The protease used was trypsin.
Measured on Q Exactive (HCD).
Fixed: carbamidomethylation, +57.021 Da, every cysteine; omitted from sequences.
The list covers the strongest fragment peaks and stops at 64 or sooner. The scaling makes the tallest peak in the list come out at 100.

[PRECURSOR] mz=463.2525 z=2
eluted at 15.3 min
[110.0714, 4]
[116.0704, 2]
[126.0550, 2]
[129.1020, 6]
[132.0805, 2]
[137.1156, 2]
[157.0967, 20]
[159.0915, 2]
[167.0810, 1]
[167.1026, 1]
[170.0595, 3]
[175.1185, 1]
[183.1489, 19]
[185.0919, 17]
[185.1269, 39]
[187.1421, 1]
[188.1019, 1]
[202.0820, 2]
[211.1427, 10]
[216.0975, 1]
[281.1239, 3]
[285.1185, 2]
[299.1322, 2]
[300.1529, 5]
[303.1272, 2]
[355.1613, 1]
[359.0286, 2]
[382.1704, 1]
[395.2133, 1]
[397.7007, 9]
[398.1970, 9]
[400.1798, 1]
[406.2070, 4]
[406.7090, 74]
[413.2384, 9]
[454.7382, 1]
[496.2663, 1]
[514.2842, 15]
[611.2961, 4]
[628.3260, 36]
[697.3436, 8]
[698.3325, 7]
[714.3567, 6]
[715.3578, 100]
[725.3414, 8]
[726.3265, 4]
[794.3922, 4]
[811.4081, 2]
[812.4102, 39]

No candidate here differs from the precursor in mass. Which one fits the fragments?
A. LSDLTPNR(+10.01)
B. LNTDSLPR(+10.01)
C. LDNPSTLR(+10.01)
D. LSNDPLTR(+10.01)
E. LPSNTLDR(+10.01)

E
Matched fragment ions of the b and y series: 3 for A, 3 for B, 3 for C, 3 for D and 9 for E.

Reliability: very strong, 99%
Annotated peaks:
715.3578  y6
406.7090  y7 2+
812.4102  y7
185.1269  y1
628.3260  y5
157.0967  internal-PS-CO
183.1489  a2
185.0919  internal-PS
514.2842  y4
211.1427  b2
413.2384  y3
398.1970  y7-NH3 2+
397.7007  y7-H2O 2+
697.3436  y6-H2O
698.3325  y6-NH3
300.1529  y2
794.3922  y7-H2O
611.2961  y5-NH3
281.1239  internal-PSN-H2O
303.1272  internal-SNT
285.1185  internal-SNT-H2O
299.1322  internal-PSN
202.0820  internal-SN
400.1798  internal-PSNT
454.7382  parent-NH3 2+
216.0975  internal-NT
167.0810  internal-PS-H2O
188.1019  internal-NT-CO